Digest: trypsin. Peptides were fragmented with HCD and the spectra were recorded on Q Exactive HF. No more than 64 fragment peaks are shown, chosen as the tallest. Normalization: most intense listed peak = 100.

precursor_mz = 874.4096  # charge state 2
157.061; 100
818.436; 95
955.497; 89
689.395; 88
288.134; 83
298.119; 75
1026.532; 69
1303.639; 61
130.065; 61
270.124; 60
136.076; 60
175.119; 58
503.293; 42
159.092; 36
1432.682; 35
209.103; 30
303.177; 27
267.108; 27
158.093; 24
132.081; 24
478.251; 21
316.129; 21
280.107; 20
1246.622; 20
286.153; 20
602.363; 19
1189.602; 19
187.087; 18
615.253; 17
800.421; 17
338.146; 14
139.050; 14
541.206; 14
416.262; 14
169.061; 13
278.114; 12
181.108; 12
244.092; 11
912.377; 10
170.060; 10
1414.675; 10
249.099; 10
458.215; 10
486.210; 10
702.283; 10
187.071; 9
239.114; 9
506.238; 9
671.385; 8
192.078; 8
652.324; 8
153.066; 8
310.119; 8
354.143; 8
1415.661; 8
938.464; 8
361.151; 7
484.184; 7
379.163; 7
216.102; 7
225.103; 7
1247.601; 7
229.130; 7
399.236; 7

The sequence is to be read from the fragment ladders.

Precursor m/z 874.4096, charge 2+, neutral mass 1746.805 Da.

Start at 19.018 (water plus a proton) and follow the y series from the C-terminus:
y1 175.119: +156.101 = R
y? 303.177: +128.058 = a gap (could be Q, or A + G, in either order)
y? 416.262: +113.085 = L/I
y? 503.293: +87.031 = S
y? 602.363: +99.070 = V
y? 689.395: +87.032 = S
y? 818.436: +129.041 = E
y? 955.497: +137.061 = H
y? 1026.532: +71.035 = A
y? 1189.602: +163.070 = Y
y? 1246.622: +57.020 = G
y? 1303.639: +57.017 = G
y? 1432.682: +129.043 = E
Last y ion to MH+: 315.13 = a gap (could be E + W, in either order)

The steps fix [315.13]EGGYAHESVSL[128.058]R, where a mass stands for residues that they leave open. Leu and Ile weigh the same, so both are written L.

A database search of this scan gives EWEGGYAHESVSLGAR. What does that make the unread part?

315.13 Da is EW, whose residues add up to 315.122.
128.058 Da is GA, whose residues add up to 128.059.
Calculated mass 1746.796 Da; observed 1746.805 Da.

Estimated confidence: firm
Ion assignments: y8 = 818.436 | y9 = 955.497 | y7 = 689.395 | a2 = 288.134 | b2-H2O = 298.119 | y10 = 1026.532 | y13 = 1303.639 | imm. Y = 136.076 | y1 = 175.119 | y5 = 503.293 | imm. W = 159.092 | y14 = 1432.682 | int(AH) = 209.103 | y3 = 303.177 | int(HE) = 267.108 | y1-NH3 = 158.093 | y9^2 = 478.251 | b2 = 316.129 | y12 = 1246.622 | y3-NH3 = 286.153 | y6 = 602.363 | y11 = 1189.602 | y8-H2O = 800.421 | int(AHE) = 338.146 | b5-H2O = 541.206 | y4 = 416.262 | int(EG-H2O) = 169.061 | int(GGY) = 278.114 | int(AH-CO) = 181.108 | int(EGG) = 244.092 | y14-H2O = 1414.675 | int(HE-H2O) = 249.099 | int(EG) = 187.071 | int(HE-CO) = 239.114 | y7-H2O = 671.385 | y13^2 = 652.324 | int(HES) = 354.143 | y14-NH3 = 1415.661 | y9-NH3 = 938.464 | b4-H2O = 484.184 | y2-NH3 = 229.130 | y4-NH3 = 399.236